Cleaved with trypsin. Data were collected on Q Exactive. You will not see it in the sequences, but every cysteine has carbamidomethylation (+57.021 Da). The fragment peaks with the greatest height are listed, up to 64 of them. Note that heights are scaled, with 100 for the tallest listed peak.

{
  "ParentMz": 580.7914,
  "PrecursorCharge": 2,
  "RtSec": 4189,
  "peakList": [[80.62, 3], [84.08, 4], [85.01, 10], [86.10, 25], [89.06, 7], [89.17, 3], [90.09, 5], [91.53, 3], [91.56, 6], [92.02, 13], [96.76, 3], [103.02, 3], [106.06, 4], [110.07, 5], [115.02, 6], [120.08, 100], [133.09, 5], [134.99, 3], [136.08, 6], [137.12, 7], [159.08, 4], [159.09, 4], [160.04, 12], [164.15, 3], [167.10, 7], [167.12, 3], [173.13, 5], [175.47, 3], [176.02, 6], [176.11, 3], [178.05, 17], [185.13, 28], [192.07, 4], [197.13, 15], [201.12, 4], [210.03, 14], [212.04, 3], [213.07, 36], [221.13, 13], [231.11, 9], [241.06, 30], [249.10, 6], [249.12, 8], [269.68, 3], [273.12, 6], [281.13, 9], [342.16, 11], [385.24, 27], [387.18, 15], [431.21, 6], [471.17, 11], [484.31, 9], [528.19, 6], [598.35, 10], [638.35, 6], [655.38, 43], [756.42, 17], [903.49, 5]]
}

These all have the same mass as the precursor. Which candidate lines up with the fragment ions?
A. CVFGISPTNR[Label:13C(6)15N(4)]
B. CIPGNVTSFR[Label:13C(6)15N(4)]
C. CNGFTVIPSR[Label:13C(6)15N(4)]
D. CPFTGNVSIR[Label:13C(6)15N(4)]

CPFTGNVSIR[Label:13C(6)15N(4)], choice D. How many b and y ions match? 1 for A, 1 for B, 1 for C and 7 for D.

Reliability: 0.99
Fragment matches: y1 185.13, y3 385.24, y4 484.31, y5 598.35, y6 655.38, y7 756.42, y8 903.49, y1-H2O 167.12, y6-NH3 638.35, int. TG 159.08, int. SI-CO 173.13, int. SI 201.12, int. FT-CO 221.13, int. FT-H2O 231.11, int. FT 249.12, int. TGN 273.12, immonium L/I 86.10, immonium F 120.08